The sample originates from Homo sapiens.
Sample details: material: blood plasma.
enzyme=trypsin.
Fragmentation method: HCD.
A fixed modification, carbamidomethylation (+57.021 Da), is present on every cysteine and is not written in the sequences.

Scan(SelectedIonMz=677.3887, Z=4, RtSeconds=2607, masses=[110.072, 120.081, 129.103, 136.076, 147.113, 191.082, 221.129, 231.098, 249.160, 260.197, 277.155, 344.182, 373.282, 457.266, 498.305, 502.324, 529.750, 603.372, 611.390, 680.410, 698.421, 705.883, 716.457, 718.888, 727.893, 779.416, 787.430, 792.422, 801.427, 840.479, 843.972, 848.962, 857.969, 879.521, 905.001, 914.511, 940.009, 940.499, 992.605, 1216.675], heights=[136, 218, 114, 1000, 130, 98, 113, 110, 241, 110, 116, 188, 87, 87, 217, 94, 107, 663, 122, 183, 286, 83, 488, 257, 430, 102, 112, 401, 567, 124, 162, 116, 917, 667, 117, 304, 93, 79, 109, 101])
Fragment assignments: Y immonium at 136.076, b14++ at 857.969, y7 at 879.521, y5 at 603.372, b13++ at 801.427, y6 at 716.457, b12++ at 727.893, b13-H2O++ at 792.422, b15++ at 914.511, b6 at 698.421, b12-H2O++ at 718.888, internal-IY-CO at 249.160, F immonium at 120.081, b4 at 498.305, internal-ITE at 344.182, b6-H2O at 680.410, H immonium at 110.072, y1 at 147.113, b5 at 611.390, internal-IY at 277.155, b14-H2O++ at 848.962, y1-H2O at 129.103, y2 at 260.197, internal-TE at 231.098, y8 at 992.605, b10 at 1216.675, y4 at 502.324, y15-NH3++ at 940.009, y3 at 373.282, internal-ITEL at 457.266
Potential peptides:
- RLIDLSIQNYHTFLIYITELLK - 99%
Molecular formula: C128H204N30O34; Calculated monoisotopic mass: 2705.5156 Da; Matched intensity: 89%; Measured neutral mass: 2705.526 Da